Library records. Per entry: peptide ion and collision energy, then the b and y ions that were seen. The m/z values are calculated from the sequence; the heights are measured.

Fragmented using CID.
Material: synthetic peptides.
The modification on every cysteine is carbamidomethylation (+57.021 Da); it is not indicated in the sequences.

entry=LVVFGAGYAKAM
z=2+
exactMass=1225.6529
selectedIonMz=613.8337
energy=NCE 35
   Ion m/z          I        ion
--------------------------------
   213.160        300         b2
   221.095        290         y2
   312.228        270         b3
   349.190        260         y3
   420.228        360         y4
   458.223         30       y9²⁺
   459.297        170         b4
   503.790        220      b10²⁺
   507.758        540      y10²⁺
   516.318        110         b5
   539.308        840      b11²⁺
   557.292         20      y11²⁺
   583.291        200         y5
   587.355        410         b6
   640.312        690         y6
   644.377        120         b7
   711.349        270         y7
   768.371        820         y8
   807.440        310         b8
   878.477        550         b9
   915.439        960         y9
  1006.572        940        b10
  1014.508        830        y10
  1077.609       1000        b11
  1113.576         20        y11
END

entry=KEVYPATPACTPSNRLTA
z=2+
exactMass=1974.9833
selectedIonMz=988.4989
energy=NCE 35
   Ion m/z          I        ion
--------------------------------
   520.277        130         b4
   728.864        174      y14²⁺
   758.416        217         y7
   789.414        217         b7
   810.396        174      y15²⁺
   859.463        174         y8
   886.467         43         b8
   893.451        130      b16²⁺
   924.451        478      y17²⁺
   943.975        783      b17²⁺
   957.504        478         b9
  1019.494         87         y9
  1090.531         43        y10
  1187.584        870        y11
  1218.582         43        b11
  1288.631        217        y12
  1359.669         87        y13
  1456.721       1000        y14
  1619.785         87        y15
END

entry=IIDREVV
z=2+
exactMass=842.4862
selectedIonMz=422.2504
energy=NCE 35
   Ion m/z          I        ion
--------------------------------
   227.175         21         b2
   314.177         21       b5²⁺
   342.202        417         b3
   363.711        500       b6²⁺
   365.708         21       y6²⁺
   498.303         42         b4
   502.298        667         y4
   617.325         42         y5
   726.414       1000         b6
END

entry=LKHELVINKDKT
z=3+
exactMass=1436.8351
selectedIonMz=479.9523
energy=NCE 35
   Ion m/z          I        ion
--------------------------------
   242.186        280         b2
   248.160         40         y2
   311.190         30       b5²⁺
   359.708         70       y6²⁺
   360.724        210       b6²⁺
   363.187         40         y3
   379.245         20         b3
   409.243         60       y7²⁺
   417.266        120       b7²⁺
   465.785        100       y8²⁺
   474.287        390       b8²⁺
   491.282         40         y4
   508.288         40         b4
   530.306        100       y9²⁺
   538.335         30       b9²⁺
   595.848        100      b10²⁺
   598.835       1000      y10²⁺
   605.325        150         y5
   621.372         40         b5
   659.896        200      b11²⁺
   662.883         70      y11²⁺
   718.409        100         y6
   720.440         70         b6
   817.478         20         y7
   833.524         20         b7
   930.562         30         y8
   947.567         10         b8
END

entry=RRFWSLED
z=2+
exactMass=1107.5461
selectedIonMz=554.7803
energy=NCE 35
   Ion m/z          I        ion
--------------------------------
   263.087         40         y2
   313.210         50         b2
   323.682         50       b4²⁺
   367.198        110       b5²⁺
   376.171         40         y3
   423.740        190       b6²⁺
   460.278         50         b3
   463.203         50         y4
   476.730         30       y7²⁺
   488.262       1000       b7²⁺
   646.357         50         b4
   649.283         30         y5
   733.389         20         b5
   796.351         30         y6
   846.473         20         b6
   952.452         20         y7
END

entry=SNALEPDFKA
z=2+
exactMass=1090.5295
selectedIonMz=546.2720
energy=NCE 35
   Ion m/z          I        ion
--------------------------------
   202.082        160         b2
   218.150         60         y2
   273.119        280         b3
   365.218        120         y3
   386.203        190         b4
   410.216         10       y7²⁺
   445.735        130       y8²⁺
   480.245         90         y4
   501.748        110       b9²⁺
   502.756        100       y9²⁺
   515.246        650         b5
   577.298       1000         y5
   612.299         20         b6
   706.341        600         y6
   727.326         70         b7
   819.425        400         y7
   874.394        200         b8
   890.462        380         y8
  1002.489         10         b9
END